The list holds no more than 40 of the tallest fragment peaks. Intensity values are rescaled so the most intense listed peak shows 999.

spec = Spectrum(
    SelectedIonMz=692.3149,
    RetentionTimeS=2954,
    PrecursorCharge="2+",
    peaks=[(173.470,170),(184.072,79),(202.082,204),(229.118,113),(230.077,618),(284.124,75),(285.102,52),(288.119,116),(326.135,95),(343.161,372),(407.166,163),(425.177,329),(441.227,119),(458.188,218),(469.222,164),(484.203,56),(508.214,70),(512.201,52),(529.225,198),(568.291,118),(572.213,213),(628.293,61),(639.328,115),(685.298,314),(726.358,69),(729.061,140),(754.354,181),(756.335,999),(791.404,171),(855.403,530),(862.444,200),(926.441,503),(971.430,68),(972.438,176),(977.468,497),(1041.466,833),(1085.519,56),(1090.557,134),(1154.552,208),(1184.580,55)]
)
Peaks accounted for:
- 288.119: y(3)
- 425.177: y(4)
- 572.213: y(5)
- 685.298: y(6)
- 756.335: y(7)
- 855.403: y(8)
- 926.441: y(9)
- 1041.466: y(10)
- 1154.552: y(11)
- 230.077: b(2)
- 343.161: b(3)
- 458.188: b(4)
- 529.225: b(5)
- 628.293: b(6)
- 407.166: y(4)-H2O
- 508.214: y(5)-CH4SO
- 791.404: y(8)-CH4SO
- 862.444: y(9)-CH4SO
- 977.468: y(10)-CH4SO
- 1090.557: y(11)-CH4SO
- 326.135: b(3)-NH3
- 512.201: b(5)-NH3
- 202.082: a(2)
- 229.118: internal DL
- 285.102: internal M(ox)H
- 469.222: internal ALM(ox)H
Putative peptide: NDLDAVALM(ox)HPDG
How sure: 99%
Mods: oxidation on M9; Theoretical neutral mass: 1382.6136 Da; Mass error: +1.2 ppm; Backbone bonds with an ion: 9 of 12; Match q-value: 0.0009; Source protein: Lysosomal acid glucosylceramidase (GBA1, P04062); Location: 481-493; Species: Homo sapiens; Neutral mass: 1382.615 Da; Order not shown by the fragments: N1-D2, P11-G13

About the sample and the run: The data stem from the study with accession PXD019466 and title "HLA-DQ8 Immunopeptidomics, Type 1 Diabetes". The sample was prepared from Homo sapiens. Experimental condition: material: B lymphoblastoid cells (EBV-transformed), HLA-DQ8 immunopurified peptides; extract: anti-HLA-DQ immunoaffinity, acid elution. Keep in mind that nobody digested this sample with a protease before measuring it. The instrument in this experiment was Orbitrap Fusion.